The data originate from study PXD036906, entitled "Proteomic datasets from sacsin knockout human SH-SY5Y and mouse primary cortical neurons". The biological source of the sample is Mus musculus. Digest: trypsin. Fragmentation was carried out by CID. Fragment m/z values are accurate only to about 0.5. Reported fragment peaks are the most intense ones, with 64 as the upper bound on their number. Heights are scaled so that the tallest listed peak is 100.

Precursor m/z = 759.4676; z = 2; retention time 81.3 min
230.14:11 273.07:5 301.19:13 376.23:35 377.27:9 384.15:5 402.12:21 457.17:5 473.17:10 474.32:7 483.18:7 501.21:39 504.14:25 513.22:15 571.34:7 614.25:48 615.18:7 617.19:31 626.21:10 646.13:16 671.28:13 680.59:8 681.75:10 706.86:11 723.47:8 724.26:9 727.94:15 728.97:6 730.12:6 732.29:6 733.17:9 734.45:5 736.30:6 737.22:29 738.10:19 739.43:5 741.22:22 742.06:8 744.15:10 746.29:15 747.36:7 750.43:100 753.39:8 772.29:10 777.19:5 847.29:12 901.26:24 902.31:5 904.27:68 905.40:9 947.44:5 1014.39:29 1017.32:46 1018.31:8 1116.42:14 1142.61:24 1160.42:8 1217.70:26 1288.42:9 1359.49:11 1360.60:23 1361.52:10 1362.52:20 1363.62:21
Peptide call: [+229.1629]-ATVLGTELQK[+229.1629] (prob. 99%)
Elemental formula: C62[13C]8H122N14[15N]2O20; Mass error: -1.6 ppm; Cleavages seen: 9 of 9; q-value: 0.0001; Organism: Mus musculus; Order not fixed by the main ion series: none
Peaks accounted for: 750.43 [p-H2O++], 904.27 [y6], 614.25 [b4], 1017.32 [y7], 501.21 [b3], 376.23 [y1], 617.19 [y3], 1014.39 [b8], 1217.70 [y9], 504.14 [y2], 901.26 [b7], 1142.61 [b9], 402.12 [b2], 746.29 [y4], 1116.42 [y8], 671.28 [b5], 301.19 [b1], 847.29 [y5], 473.17 [a3], 772.29 [b6], 377.27 [y1 M+1], 905.40 [y6 M+1], 1018.31 [y7 M+1], 615.18 [b4 M+1], 483.18 [b3-H2O], 747.36 [y4 M+1], 273.07 [a1], 384.15 [b2-H2O], 902.31 [b7 M+1]